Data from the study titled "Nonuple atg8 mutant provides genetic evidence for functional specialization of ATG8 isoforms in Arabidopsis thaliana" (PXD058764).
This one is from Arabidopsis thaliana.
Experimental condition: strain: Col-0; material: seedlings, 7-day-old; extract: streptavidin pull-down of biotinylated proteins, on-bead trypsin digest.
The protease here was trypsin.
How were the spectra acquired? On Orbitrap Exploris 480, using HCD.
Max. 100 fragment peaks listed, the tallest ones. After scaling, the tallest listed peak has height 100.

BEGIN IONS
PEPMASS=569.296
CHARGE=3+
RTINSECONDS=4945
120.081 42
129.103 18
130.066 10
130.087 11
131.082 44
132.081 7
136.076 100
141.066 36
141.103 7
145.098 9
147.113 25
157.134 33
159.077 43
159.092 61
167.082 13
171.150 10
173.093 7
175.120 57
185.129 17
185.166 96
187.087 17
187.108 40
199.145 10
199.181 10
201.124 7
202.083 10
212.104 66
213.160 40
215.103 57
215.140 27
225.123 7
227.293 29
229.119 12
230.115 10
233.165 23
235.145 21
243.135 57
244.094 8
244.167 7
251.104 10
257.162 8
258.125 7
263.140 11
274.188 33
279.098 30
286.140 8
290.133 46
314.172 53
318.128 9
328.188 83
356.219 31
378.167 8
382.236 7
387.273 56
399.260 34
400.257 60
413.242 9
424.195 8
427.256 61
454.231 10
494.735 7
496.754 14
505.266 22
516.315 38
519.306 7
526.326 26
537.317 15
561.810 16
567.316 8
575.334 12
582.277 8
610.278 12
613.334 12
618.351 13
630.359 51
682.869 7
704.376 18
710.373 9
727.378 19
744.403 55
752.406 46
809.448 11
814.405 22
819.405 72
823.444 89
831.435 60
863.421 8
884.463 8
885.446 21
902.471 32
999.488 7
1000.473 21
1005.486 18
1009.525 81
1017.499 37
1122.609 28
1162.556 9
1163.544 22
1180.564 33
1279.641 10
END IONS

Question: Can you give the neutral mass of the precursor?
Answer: The expression (m/z − 1.00728) × 3 evaluates to 1704.866 Da.

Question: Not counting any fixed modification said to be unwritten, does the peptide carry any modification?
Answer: Yes. On the peptide: deamidation on N7.

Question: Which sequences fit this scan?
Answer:
1. VLDVVYN(deam)ASNNELVR 99%

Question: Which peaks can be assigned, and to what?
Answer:
136.076	imm Y
175.120	y1
185.166	a2
213.160	b2
257.162	y2-NH3
274.188	y2
314.172	internal-DVV
328.188	b3
378.167	internal-VYN(deam)
387.273	y3
399.260	a4
427.256	b4
516.315	y4
526.326	b5
582.277	y10-NH3^2+
613.334	y5-NH3
630.359	y5
727.378	y6-NH3
744.403	y6
814.405	y7-NH3
831.435	y7
884.463	y8-H2O
885.446	y8-NH3
902.471	y8
999.488	y9-H2O
1000.473	y9-NH3
1017.499	y9
1162.556	y10-H2O
1163.544	y10-NH3
1180.564	y10
1279.641	y11

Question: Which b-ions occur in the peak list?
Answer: b2, b3, b4 and b5.

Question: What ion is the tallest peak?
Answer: The m/z 136.076 peak is imm Y, meaning the immonium ion of tyrosine.

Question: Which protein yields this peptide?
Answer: Small ribosomal subunit protein eS8z (RPS8A, Q93VG5), residues 79 to 93.

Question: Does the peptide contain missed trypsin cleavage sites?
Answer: No site was missed.